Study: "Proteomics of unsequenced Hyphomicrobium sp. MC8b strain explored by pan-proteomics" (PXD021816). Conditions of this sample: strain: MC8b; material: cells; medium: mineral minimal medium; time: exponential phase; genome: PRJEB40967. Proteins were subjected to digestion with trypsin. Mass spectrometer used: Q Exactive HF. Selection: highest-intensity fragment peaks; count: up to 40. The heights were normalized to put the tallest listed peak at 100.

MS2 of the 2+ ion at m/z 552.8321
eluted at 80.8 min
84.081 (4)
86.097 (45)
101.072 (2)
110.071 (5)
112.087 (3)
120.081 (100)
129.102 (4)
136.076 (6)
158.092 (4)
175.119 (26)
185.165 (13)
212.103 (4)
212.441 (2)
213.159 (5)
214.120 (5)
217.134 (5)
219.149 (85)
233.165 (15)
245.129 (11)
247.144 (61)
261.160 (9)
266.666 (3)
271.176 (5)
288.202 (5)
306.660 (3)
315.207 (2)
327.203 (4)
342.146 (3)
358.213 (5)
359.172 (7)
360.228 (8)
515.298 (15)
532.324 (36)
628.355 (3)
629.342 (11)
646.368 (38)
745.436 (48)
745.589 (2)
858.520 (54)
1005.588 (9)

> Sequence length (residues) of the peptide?
9 residues long.

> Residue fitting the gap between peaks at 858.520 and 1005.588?
For a gap of 147.068, the match is phenylalanine (F), with residue mass 147.068.

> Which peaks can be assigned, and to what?
imm. L/I = 86.097, imm. R-NH3 = 112.087, imm. F = 120.081, y1-NH3 = 158.092, y1 = 175.119, int(LV-CO) = 185.165, int(NP) = 212.103, int(LV) = 213.159, int(VN) = 214.120, int(PF-CO) = 217.134, a2 = 219.149, int(FL-CO) = 233.165, int(PF) = 245.129, b2 = 247.144, int(FL) = 261.160, y4²⁺ = 266.666, y2-NH3 = 271.176, y2 = 288.202, int(LVN) = 327.203, int(PFI) = 358.213, int(NPF) = 359.172, b3 = 360.228, y4-NH3 = 515.298, y4 = 532.324, y5-NH3 = 629.342, y5 = 646.368, y6 = 745.436, y7 = 858.520, y8 = 1005.588

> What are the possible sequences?
VFLVNPFIR
Conf.: 0.99
Alternatives: none

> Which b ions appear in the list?
b2 and b3.